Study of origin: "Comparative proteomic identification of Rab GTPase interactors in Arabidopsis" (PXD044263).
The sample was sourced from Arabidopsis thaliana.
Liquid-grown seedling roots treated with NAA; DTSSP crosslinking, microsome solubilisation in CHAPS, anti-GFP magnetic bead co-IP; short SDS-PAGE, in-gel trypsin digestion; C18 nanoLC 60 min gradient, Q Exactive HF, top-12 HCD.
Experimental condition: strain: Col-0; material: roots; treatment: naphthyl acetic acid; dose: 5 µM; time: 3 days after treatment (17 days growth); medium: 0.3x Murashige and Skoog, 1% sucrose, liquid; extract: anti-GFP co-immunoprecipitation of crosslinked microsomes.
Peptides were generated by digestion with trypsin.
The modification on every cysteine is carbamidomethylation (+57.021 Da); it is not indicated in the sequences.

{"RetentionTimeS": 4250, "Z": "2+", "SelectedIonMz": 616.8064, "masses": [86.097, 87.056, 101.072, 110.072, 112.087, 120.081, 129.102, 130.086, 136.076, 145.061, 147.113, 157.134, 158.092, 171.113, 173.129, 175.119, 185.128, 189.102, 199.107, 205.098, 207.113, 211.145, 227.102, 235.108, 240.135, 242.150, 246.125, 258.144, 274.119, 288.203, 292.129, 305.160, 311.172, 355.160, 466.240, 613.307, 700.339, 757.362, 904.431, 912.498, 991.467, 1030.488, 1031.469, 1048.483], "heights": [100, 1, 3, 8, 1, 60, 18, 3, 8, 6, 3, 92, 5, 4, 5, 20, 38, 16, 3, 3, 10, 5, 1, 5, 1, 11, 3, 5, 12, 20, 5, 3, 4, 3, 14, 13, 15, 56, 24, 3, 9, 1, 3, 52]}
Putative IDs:
1. ALGSFGSFGSFR, 99%
Modifications: none; Mass error: -0.3 ppm; Share of listed intensity explained: 84%; Protein: Probable aquaporin PIP2-4 (PIP2-4, Q9FF53); Protein positions: 277-288; Measured neutral mass: 1231.598 Da
Assigned peaks:
  86.097 Imm-L/I
  157.134 a2
  120.081 Imm-F
  757.362 y7
  1048.483 y10
  185.128 b2
  904.431 y8
  175.119 y1
  700.339 y6
  466.240 y4
  613.307 y5
  274.119 int GSF-18
  242.150 b3
  207.113 int SF-28
  991.467 y9
  145.061 int GS
  292.129 int GSF
  258.144 int LGS
  235.108 int SF
  158.092 y1-17
  171.113 int LG
  311.172 b4-18
  205.098 int FG
  305.160 y2-17
  240.135 int LGS-18
  112.087 Imm-R-17